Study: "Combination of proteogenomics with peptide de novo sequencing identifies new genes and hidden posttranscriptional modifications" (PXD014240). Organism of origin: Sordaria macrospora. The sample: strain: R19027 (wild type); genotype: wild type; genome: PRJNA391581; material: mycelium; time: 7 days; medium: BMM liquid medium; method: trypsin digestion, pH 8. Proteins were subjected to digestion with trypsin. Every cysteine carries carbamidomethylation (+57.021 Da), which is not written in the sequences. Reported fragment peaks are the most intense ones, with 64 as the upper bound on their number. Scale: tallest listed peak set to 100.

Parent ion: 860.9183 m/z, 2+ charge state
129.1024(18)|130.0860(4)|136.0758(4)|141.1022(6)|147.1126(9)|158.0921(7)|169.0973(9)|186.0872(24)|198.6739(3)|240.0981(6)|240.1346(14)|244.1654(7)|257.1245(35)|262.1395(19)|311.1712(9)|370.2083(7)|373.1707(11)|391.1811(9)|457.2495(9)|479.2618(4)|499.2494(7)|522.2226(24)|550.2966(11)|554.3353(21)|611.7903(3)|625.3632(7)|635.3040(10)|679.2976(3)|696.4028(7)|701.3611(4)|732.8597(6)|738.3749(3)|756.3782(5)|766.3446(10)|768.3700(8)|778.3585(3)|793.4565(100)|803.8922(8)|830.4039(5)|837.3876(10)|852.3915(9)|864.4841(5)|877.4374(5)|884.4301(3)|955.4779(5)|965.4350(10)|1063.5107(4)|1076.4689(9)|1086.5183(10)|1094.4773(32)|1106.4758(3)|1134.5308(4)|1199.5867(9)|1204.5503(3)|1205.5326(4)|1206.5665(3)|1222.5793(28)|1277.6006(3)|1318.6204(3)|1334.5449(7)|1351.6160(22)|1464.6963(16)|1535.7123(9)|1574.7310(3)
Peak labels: 129.1024 = y1-H2O, 130.0860 = y1-NH3, 147.1126 = y1, 158.0921 = a2, 186.0872 = b2, 240.0981 = b3-NH3, 257.1245 = b3, 262.1395 = y2, 370.2083 = b4, 373.1707 = y3-H2O, 391.1811 = y3, 499.2494 = b5, 522.2226 = y4, 611.7903 = y10++, 635.3040 = y5, 732.8597 = y12++, 738.3749 = b7-H2O, 756.3782 = b7, 766.3446 = y6, 768.3700 = y13++, 803.8922 = y14++, 837.3876 = y7, 852.3915 = parent-NH3++, 884.4301 = b8, 955.4779 = b9, 965.4350 = y8, 1076.4689 = y9-H2O, 1086.5183 = b10, 1094.4773 = y9, 1199.5867 = b11, 1204.5503 = y10-H2O, 1205.5326 = y10-NH3, 1222.5793 = y10, 1351.6160 = y11, 1464.6963 = y12, 1574.7310 = b14
Leading candidate: NAALEKEQAMIMEDK (confidence 0.99)
Modifications: none; Theoretical neutral mass: 1719.8172 Da; Precursor error: +2.8 ppm; Intensity explained: 60%; Bonds covered: 14 of 14; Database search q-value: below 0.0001; Protein: Heat shock protein Hsp88 (SMACR_01721, A0A8S8ZYJ1); Residues whose order the peaks leave open: none